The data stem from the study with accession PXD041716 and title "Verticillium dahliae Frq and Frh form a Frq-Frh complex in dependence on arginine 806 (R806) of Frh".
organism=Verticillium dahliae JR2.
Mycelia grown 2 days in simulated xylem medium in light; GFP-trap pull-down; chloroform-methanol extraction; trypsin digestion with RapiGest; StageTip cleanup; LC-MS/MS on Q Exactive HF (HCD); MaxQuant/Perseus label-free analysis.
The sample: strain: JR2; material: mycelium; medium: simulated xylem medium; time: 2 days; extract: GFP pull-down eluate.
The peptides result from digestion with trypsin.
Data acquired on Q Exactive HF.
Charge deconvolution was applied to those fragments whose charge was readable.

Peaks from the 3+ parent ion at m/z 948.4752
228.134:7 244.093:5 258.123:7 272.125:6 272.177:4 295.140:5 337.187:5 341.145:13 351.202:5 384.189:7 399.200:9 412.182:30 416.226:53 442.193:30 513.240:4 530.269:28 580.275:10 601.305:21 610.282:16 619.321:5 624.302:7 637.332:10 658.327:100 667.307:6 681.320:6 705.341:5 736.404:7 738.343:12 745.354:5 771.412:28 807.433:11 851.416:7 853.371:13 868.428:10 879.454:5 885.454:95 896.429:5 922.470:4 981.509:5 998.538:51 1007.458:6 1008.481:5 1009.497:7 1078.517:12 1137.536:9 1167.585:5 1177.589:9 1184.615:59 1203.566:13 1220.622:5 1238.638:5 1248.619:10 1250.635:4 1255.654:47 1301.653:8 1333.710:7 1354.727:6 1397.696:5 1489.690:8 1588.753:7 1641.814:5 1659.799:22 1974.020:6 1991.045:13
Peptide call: GDAPAPASADPGPVGTGAVAWLNLGANPGSR - 0.99
Precursor mass error: +1.4 ppm | Matched intensity: 79% | Bonds covered: 18 of 30 | Protein's organism: Verticillium dahliae | Neutral mass: 2842.404 Da | Peptide ends: one end was not made by the enzyme
Marked peaks: 658.327: y7 | 885.454: y9 | 1184.615: y11 | 416.226: y4 | 998.538: y10 | 1255.654: y12 | 412.182: b5 | 442.193: internal-PASAD | 530.269: y5 | 771.412: y8 | 1659.799: b20 | 601.305: y6 | 1991.045: y21 | 341.145: b4 | 853.371: b10 | 1203.566: b14 | 738.343: b9 | 580.275: b7 | 868.428: y9-NH3 | 399.200: y4-NH3 | 1489.690: b18 | 258.123: internal-AW | 384.189: a5 | 228.134: internal-LN | 1588.753: b19 | 667.307: b8 | 1354.727: y13 | 1974.020: y21-NH3 | 351.202: internal-PGPV | 619.321: y12-H2O++ | 981.509: y10-NH3 | 1238.638: y12-NH3 | 1167.585: y11-NH3 | 337.187: internal-APAP | 244.093: b3 | 513.240: y5-NH3